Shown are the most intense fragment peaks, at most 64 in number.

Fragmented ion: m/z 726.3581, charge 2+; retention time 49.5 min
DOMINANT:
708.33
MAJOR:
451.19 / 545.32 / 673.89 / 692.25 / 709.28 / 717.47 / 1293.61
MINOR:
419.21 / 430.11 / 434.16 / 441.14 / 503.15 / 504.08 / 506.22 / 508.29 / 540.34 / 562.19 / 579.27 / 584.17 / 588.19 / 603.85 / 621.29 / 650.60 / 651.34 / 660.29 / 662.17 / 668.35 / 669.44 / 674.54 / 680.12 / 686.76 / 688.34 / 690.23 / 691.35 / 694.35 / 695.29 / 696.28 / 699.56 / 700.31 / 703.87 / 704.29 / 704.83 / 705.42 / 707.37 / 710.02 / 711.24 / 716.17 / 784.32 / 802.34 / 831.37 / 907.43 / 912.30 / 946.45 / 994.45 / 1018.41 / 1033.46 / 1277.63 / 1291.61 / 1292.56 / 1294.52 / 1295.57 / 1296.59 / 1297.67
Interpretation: (tmtpro)-ESEQESPWR
Certainty: 0.99
Modifications: a TMTpro tag on the N-terminus
Calculated monoisotopic mass: 1450.7013 Da
Backbone bonds with an ion: 5 of 8
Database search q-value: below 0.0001
Protein match: Salicylate hydroxylase (KY5_7511, A0A291QLF0)
Position in protein: 33-41
Fragment ions:
- y4, 545.32
- y6, 802.34
- y8, 1018.41
- b1, 434.16
- b5, 907.43
- b6, 994.45
- b8, 1277.63
- y3-NH3, 441.14
- y6-H2O, 784.32
- b2-H2O, 503.15
- p-H2O²⁺, 717.47

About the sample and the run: Derived from Streptomyces formicae. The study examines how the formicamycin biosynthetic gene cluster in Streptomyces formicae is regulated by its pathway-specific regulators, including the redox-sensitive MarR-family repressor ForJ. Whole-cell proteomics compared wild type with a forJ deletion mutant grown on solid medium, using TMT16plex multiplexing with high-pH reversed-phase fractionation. Sample details: material: whole-cell biomass; medium: SFM agar; time: 5 days growth. The protease used was trypsin. Spectra from Orbitrap Eclipse, fragmentation method CID. Fragment m/z values are accurate only to about 0.5.